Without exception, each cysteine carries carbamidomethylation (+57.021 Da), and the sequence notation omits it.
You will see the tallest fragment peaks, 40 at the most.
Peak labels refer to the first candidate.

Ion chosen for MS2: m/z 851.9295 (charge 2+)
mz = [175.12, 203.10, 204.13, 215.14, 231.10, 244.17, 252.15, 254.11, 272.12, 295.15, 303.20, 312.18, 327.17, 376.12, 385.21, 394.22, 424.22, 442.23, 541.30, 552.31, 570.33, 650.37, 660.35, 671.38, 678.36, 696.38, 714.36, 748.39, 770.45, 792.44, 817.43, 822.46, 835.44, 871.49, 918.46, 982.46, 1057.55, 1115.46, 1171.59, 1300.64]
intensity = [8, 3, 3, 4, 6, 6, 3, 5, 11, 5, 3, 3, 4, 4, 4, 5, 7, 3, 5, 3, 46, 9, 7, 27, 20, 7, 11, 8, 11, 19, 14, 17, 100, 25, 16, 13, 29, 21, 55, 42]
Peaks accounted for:
m/z 244.17: y2
m/z 570.33: y5
m/z 671.38: y6
m/z 770.45: y7
m/z 871.49: y8
m/z 1057.55: y10
m/z 1171.59: y11
m/z 1300.64: y12
m/z 552.31: y5-H2O
m/z 272.12: b3-H2O
m/z 385.21: b4-H2O
m/z 203.10: TT internal
m/z 215.14: TL internal
m/z 231.10: ET internal
m/z 327.17: PTQ internal
m/z 424.22: PTQP internal
Potential peptides:
1. STTLENGETVTPTQPK 99%
PTMs: none; Formula: C71H119N19O29; Error: +1.4 ppm; Matched intensity: 48%; Bonds covered: 8 of 15; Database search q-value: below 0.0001; Measured neutral mass: 1701.844 Da

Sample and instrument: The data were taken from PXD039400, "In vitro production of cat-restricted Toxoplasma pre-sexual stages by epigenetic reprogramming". The study's record names Homo sapiens and Toxoplasma gondii RH. Infected human fibroblasts were lysed in cell lysis buffer. Proteins were stacked on a NuPAGE gel and digested in-gel with trypsin. NanoLC-MS/MS used a 200 cm µPAC column, a 360-min gradient and a Q Exactive HF. Digestion was done with trypsin. The data come from Q Exactive HF.